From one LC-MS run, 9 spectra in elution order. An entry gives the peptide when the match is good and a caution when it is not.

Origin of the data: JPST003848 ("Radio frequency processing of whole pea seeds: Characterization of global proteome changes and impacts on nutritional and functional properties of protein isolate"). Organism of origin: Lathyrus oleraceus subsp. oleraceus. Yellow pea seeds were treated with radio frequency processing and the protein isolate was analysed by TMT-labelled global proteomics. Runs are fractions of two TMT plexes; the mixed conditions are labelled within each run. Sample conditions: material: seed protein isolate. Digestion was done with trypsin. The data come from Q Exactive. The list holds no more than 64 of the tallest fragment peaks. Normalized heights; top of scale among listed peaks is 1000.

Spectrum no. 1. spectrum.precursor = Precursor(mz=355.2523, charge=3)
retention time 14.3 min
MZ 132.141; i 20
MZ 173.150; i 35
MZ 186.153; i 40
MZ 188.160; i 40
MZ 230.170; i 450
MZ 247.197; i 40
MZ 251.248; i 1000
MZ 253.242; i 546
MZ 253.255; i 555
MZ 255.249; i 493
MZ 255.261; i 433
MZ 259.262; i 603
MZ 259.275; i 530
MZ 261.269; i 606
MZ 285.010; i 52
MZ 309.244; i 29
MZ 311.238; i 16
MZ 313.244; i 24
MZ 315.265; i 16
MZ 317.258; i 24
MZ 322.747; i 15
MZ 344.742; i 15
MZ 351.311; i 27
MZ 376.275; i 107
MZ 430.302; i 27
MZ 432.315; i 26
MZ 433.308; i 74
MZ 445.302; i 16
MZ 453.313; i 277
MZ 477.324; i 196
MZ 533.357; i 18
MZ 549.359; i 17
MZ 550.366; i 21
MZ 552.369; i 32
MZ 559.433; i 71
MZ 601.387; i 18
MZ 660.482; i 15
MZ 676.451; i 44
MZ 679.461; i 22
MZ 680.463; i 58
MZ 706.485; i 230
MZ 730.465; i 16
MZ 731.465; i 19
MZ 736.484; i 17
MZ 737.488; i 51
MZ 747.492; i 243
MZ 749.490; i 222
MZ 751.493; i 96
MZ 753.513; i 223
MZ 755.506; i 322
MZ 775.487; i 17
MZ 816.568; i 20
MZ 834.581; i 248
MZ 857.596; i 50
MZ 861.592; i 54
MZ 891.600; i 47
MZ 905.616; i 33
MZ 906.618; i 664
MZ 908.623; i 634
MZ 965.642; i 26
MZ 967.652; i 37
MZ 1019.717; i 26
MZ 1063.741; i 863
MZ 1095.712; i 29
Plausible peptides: no confident match

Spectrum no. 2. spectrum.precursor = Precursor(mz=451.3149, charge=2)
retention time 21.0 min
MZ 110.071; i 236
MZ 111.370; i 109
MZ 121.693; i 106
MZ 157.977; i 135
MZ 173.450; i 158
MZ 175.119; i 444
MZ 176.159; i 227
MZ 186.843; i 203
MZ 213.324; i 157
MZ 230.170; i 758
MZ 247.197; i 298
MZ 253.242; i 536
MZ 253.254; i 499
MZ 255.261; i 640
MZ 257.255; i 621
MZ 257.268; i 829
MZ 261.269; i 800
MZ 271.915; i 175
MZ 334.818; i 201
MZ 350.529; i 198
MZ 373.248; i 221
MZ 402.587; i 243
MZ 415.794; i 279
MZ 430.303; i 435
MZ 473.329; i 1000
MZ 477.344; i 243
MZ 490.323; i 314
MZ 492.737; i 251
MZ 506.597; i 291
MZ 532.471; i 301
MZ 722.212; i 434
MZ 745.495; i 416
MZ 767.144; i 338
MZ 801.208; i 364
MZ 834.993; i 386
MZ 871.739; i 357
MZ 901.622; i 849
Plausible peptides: no reliable match

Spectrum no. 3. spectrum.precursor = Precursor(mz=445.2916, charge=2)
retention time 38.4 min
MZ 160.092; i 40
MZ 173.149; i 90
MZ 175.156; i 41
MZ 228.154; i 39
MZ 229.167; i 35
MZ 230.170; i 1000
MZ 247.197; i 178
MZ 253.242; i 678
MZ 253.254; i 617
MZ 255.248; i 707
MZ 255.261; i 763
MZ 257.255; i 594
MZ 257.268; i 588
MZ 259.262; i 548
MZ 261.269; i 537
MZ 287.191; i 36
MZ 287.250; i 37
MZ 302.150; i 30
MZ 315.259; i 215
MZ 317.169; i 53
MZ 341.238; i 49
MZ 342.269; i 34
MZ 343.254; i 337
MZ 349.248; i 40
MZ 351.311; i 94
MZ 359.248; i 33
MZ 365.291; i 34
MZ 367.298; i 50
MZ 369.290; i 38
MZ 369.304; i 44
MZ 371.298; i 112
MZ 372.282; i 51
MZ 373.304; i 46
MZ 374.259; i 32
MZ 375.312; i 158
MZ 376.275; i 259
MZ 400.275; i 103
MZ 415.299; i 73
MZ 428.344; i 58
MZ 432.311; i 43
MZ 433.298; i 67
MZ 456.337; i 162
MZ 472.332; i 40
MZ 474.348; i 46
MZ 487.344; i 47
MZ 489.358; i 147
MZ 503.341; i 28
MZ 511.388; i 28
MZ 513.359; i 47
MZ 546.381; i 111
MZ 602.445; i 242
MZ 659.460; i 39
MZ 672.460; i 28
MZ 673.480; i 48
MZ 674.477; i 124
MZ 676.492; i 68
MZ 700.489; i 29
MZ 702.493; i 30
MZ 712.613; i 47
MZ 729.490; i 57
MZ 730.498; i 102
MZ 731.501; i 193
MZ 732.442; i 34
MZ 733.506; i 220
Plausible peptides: no confident match

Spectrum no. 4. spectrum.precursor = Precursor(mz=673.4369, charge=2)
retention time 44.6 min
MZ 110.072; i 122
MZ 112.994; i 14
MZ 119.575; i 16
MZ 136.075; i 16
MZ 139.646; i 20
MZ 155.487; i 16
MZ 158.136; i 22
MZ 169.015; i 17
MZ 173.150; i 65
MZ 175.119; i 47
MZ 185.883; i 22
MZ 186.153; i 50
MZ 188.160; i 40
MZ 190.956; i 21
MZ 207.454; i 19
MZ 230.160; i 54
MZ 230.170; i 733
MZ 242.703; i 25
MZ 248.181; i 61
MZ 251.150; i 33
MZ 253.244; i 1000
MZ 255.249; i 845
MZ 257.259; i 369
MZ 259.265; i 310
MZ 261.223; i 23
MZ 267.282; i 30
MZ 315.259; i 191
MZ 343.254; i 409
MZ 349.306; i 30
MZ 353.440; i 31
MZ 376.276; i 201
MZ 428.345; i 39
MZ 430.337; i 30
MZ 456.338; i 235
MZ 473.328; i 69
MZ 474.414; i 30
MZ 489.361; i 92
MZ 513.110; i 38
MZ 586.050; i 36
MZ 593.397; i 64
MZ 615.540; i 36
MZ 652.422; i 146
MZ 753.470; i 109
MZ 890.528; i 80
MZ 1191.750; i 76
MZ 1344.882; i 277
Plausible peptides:
  (tmt)-LIHTYIK(tmt) (prob. 95%)
Chemical formula: C59[13C]8H110N12[15N]2O14; Explained intensity: 39%; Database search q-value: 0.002; Order not shown by the fragments: none
Peak identities: 110.072 -> imm. H | 136.075 -> imm. Y | 230.170 -> whole tag | 315.259 -> a1 | 343.254 -> b1 | 376.276 -> y1 | 428.345 -> a2 | 456.338 -> b2 | 489.361 -> y2 | 593.397 -> b3 | 652.422 -> y3 | 753.470 -> y4 | 890.528 -> y5

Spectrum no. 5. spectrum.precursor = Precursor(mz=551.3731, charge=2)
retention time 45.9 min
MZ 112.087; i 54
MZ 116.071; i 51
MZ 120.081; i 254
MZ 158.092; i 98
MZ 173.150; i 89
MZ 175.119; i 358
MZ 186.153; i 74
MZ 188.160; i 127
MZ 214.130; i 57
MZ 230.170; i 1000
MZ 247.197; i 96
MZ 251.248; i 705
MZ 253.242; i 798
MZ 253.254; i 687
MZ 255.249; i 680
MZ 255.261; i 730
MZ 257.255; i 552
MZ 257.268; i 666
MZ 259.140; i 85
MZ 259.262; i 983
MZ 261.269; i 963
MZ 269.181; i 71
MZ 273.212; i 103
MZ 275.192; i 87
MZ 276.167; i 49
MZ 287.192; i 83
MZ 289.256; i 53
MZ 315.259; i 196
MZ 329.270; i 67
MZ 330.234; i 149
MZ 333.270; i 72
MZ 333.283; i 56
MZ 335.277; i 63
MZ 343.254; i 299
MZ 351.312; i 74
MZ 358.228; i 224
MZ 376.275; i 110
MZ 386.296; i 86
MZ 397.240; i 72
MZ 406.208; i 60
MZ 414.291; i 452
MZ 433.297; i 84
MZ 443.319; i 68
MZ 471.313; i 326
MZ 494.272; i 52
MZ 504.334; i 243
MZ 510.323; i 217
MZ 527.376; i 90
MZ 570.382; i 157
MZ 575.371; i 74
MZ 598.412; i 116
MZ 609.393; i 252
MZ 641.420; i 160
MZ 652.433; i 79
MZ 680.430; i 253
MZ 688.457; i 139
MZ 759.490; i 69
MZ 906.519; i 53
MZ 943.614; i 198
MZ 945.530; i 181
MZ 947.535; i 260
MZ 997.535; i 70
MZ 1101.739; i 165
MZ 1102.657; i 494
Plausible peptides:
  (tmt)-IAIGAAK(tmt) (prob. 20%)
  (tmt)-IALGAAK(tmt) (prob. 20%)
  (tmt)-IAIAGAK(tmt) (prob. 5%)
Peak identities for the first candidate: 230.170 -> whole tag | 315.259 -> a1 | 343.254 -> b1 | 376.275 -> y1 | 386.296 -> a2 | 414.291 -> b2 | 527.376 -> b3 | 575.371 -> y4 | 688.457 -> y5 | 759.490 -> y6 | 1101.739 -> prec

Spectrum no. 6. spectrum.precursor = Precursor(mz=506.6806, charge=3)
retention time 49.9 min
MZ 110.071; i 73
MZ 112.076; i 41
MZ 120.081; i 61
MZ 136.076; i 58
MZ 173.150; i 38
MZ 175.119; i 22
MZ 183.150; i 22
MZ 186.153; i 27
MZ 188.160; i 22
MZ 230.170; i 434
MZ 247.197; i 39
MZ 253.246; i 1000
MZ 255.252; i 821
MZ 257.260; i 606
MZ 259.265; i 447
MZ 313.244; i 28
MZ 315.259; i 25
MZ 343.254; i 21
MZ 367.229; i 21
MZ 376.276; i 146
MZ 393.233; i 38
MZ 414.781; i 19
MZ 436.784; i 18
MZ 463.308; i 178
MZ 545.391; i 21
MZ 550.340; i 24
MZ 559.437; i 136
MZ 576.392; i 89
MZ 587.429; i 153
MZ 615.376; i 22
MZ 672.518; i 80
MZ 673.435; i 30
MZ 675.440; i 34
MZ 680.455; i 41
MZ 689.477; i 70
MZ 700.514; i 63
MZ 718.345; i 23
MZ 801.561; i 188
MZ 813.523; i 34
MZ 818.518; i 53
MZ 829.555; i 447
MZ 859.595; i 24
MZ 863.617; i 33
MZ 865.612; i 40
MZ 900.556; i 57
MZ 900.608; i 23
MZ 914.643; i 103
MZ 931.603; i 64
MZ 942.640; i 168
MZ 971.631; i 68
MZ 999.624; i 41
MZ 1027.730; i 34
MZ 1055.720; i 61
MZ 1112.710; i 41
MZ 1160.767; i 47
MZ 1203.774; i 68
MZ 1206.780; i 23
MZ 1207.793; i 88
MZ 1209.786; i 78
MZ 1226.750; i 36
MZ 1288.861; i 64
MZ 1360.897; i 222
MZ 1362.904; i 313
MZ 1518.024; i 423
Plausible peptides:
  (tmt)-K(tmt)LELLSK(tmt) (prob. 95%)
Chemical formula: C62[13C]12H131N12[15N]3O17; Explained intensity: 37%; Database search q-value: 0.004; Order not shown by the fragments: none
Peak identities: 230.170 -> whole tag | 376.276 -> y1 | 463.308 -> y2 | 559.437 -> a1 | 576.392 -> y3 | 587.429 -> b1 | 672.518 -> a2 | 689.477 -> y4 | 700.514 -> b2 | 801.561 -> a3 | 818.518 -> y5 | 829.555 -> b3 | 914.643 -> a4 | 931.603 -> y6 | 942.640 -> b4 | 1027.730 -> a5 | 1055.720 -> b5 | 1518.024 -> prec

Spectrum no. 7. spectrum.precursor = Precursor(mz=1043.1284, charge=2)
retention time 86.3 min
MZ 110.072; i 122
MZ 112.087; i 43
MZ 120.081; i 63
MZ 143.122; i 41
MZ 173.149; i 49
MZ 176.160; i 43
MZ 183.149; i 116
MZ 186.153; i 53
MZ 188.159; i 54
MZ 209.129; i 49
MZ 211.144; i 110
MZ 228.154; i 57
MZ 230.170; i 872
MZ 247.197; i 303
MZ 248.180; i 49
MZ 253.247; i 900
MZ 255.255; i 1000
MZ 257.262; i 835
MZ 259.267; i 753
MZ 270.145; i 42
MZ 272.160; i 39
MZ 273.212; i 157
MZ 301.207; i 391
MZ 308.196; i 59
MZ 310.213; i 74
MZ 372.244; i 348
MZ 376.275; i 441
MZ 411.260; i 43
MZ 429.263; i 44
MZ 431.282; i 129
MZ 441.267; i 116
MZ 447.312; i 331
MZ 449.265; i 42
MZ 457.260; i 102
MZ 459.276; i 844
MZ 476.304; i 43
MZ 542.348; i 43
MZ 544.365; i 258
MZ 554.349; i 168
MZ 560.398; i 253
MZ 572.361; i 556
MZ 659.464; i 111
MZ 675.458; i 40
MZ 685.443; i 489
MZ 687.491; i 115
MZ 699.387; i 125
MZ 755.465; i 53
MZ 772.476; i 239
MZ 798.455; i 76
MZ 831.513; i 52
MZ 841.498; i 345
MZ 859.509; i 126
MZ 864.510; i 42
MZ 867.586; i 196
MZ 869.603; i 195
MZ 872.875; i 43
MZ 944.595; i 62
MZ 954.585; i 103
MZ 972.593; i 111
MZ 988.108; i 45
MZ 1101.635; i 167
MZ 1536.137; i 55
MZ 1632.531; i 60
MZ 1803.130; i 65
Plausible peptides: no confident match

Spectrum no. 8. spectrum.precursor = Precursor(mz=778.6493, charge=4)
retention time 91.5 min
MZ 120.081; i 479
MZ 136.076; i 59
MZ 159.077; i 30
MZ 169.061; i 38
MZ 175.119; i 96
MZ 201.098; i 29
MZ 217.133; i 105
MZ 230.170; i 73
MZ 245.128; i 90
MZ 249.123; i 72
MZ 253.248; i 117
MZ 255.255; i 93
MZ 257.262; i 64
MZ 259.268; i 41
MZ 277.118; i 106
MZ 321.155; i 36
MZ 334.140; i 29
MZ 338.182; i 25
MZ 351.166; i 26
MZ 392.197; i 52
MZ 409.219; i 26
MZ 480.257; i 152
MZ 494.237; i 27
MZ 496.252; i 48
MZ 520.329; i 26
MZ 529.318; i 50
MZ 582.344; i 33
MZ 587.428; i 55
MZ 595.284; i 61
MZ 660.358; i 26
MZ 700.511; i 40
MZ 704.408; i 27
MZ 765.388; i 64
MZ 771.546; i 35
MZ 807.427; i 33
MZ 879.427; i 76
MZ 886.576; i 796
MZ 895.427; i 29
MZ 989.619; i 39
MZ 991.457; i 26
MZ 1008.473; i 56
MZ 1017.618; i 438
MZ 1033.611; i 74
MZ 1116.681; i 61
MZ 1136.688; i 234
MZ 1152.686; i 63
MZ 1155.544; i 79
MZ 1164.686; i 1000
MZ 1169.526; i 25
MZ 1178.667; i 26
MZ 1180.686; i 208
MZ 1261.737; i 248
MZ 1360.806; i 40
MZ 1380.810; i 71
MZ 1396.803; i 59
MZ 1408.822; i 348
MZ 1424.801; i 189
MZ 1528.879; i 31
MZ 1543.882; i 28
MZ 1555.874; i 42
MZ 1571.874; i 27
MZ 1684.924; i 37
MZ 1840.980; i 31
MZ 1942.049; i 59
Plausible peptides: no reliable match

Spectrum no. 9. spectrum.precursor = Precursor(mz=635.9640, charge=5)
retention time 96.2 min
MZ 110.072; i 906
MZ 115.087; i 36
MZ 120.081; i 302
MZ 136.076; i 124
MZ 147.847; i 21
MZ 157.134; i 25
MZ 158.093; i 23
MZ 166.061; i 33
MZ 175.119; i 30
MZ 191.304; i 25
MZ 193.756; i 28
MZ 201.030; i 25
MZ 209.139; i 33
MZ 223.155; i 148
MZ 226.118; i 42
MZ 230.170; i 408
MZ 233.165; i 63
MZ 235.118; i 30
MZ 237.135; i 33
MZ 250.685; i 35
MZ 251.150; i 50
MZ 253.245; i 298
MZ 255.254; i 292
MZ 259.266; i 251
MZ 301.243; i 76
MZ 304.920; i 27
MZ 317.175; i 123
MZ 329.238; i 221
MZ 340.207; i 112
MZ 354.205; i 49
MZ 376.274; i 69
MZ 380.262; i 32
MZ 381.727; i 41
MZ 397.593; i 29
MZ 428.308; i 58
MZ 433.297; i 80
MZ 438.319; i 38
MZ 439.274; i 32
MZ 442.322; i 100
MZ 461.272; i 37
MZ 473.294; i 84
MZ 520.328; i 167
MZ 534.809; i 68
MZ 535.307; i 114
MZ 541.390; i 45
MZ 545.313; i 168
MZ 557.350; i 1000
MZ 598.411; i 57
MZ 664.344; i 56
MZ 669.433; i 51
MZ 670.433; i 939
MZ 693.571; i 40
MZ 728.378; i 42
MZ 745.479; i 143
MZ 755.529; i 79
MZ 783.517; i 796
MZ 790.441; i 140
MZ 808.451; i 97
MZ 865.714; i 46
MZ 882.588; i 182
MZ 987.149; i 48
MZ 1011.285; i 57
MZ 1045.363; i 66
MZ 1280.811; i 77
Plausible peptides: no reliable match